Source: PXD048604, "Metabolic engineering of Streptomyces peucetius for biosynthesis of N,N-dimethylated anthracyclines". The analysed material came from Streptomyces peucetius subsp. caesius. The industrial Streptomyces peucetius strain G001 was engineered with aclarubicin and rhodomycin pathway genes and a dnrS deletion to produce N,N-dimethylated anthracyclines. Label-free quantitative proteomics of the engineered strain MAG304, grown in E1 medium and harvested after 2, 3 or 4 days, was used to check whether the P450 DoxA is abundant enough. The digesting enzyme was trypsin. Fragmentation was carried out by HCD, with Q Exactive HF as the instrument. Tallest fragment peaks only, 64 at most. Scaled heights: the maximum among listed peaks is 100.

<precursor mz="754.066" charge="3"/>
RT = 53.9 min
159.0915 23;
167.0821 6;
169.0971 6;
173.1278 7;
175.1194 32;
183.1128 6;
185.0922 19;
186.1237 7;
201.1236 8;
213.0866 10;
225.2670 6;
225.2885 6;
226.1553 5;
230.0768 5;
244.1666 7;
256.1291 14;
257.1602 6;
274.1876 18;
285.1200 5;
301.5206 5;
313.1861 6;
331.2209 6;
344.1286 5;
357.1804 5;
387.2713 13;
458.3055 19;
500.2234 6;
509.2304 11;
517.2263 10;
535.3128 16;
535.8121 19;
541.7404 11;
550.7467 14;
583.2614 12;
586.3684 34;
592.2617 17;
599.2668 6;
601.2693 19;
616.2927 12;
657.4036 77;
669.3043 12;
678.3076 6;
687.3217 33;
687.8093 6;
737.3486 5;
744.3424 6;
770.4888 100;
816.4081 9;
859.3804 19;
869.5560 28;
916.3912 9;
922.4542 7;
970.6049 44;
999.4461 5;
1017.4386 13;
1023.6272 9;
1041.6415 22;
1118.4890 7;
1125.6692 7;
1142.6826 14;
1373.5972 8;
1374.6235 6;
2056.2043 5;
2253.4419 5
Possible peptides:
#1 [Carbamidomethyl]-KTDDVAGDGTTTATVLAQALVR - 80%
#2 K[Carbamidomethyl]TDDVAGDGTTTATVLAQALVR - 10%
Localization is not certain.
Organism: Streptomyces peucetius
Fragment assignments (first sequence): internal TV-28 = 173.1278, y1 = 175.1194, internal TV-18 = 183.1128, b1 = 186.1237, internal TV = 201.1236, internal GDG = 230.0768, y2-17 = 257.1602, y2 = 274.1876, internal LAQ = 313.1861, y3 = 387.2713, y4 = 458.3055, b10-18^2 = 500.2234, b10^2 = 509.2304, b4 = 517.2263, b11-18^2 = 550.7467, y5 = 586.3684, b5-17 = 599.2668, b12-18^2 = 601.2693, b5 = 616.2927, y6 = 657.4036, b6 = 687.3217, b14-17^2 = 687.8093, b15-17^2 = 737.3486, b7 = 744.3424, y7 = 770.4888, b8 = 859.3804, y8 = 869.5560, b9 = 916.3912, y9 = 970.6049, b10-18 = 999.4461, b10 = 1017.4386, y10-18 = 1023.6272, y10 = 1041.6415, b11 = 1118.4890, y11-17 = 1125.6692, y11 = 1142.6826